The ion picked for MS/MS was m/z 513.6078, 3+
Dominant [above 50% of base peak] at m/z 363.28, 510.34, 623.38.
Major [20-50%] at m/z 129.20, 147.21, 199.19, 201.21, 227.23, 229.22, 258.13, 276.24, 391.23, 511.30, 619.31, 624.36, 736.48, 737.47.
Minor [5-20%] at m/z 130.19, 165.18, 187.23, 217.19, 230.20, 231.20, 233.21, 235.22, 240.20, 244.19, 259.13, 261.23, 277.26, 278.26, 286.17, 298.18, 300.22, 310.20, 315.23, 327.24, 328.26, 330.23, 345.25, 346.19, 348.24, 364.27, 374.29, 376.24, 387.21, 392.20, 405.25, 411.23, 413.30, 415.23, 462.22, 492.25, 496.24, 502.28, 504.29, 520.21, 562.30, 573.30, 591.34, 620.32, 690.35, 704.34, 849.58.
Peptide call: VEFQDALLLFSEK
Chance of being right: 0.99
Modified residues: none
Elemental formula: C72H111N15O22
Monoisotopic mass: 1537.8028 Da
Organism: Apis mellifera
Order not fixed by the main ion series: V1-E2
Peak annotations:
mz,ion
129.20,y1-H2O
147.21,y1
201.21,a2
229.22,b2
276.24,y2
310.20,b5++
345.25,y3-H2O
348.24,a3
363.28,y3
364.27,y3 isotope
376.24,b3
504.29,b4
510.34,y4
511.30,y4 isotope
591.34,a5
619.31,b5
620.32,b5 isotope
623.38,y5
624.36,y5 isotope
690.35,b6
736.48,y6
737.47,y6 isotope
849.58,y7

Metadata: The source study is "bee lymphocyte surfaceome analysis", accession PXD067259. The sample was prepared from Apis mellifera. Sample conditions: material: hemocytes; extract: cell-surface tryptic shaving peptides. The proteins underwent trypsin digestion. Instrument and fragmentation method: Orbitrap Exploris 240, HCD. Fragment tolerance: 0.5 m/z.